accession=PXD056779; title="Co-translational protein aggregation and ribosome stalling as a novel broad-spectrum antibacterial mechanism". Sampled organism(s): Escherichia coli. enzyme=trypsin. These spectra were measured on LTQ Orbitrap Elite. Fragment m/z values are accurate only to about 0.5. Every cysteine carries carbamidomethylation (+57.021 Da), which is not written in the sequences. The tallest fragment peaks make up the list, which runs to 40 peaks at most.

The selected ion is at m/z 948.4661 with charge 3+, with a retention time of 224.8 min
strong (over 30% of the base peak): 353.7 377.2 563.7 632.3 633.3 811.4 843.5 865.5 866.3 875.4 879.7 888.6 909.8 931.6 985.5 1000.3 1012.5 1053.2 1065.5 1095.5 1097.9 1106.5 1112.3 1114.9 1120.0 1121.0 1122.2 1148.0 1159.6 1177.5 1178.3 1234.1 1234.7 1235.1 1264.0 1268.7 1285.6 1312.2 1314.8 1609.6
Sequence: YLQQVNESFGFELEFFDFLLTEK
Confidence: 90%
Modified residues: none; Chemical formula: C136H191N27O40; Bond coverage: 7 of 22; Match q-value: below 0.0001
Fragment assignments:
ion	m/z
y3	377.2
b5	632.3
y7	865.5
b7	875.4
y8	1012.5
y18^2	1106.5
y9	1159.6
b19^2	1177.5
b20^2	1234.1